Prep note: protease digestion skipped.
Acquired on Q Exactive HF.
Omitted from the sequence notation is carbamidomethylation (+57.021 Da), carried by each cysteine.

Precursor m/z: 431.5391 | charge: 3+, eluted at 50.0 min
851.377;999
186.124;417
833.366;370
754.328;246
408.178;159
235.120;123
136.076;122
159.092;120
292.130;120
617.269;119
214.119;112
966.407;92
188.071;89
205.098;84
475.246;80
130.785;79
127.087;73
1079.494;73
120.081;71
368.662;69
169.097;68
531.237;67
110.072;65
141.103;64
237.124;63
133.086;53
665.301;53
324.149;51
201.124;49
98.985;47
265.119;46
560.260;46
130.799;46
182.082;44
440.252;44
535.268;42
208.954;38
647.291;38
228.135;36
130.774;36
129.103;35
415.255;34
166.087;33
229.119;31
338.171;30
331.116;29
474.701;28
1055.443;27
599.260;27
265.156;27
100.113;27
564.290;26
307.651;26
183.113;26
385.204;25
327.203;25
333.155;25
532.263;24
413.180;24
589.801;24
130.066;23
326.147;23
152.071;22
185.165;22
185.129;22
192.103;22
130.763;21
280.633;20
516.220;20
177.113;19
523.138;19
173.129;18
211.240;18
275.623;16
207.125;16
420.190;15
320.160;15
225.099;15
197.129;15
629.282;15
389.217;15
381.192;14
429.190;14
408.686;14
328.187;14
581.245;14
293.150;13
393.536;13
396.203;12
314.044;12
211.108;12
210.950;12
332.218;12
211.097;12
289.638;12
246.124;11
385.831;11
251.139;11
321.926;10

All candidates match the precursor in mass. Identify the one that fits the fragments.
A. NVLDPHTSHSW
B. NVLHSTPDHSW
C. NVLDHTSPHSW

Candidate A. b and y ions that find a matching peak: 11 for A, 7 for B and 8 for C.

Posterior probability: 99%
Annotation:
mz,ion
110.072,Imm-H
159.092,Imm-W
186.124,a2
201.124,int(LD-CO)
205.098,y1
207.125,int(PH-CO)
214.119,b2
225.099,int(SH)
229.119,int(LD)
235.120,int(PH)
292.130,y2
326.147,int(HTS)
327.203,b3
328.187,int(VLD)
368.662,y6-H2O++
413.180,int(TSHS)
429.190,y3
474.701,y8-H2O++
516.220,y4
560.260,int(PHTSH)
599.260,y5-H2O
617.269,y5
647.291,int(PHTSHS)
754.328,y6
833.366,y7-H2O
851.377,y7
966.407,y8
1079.494,y9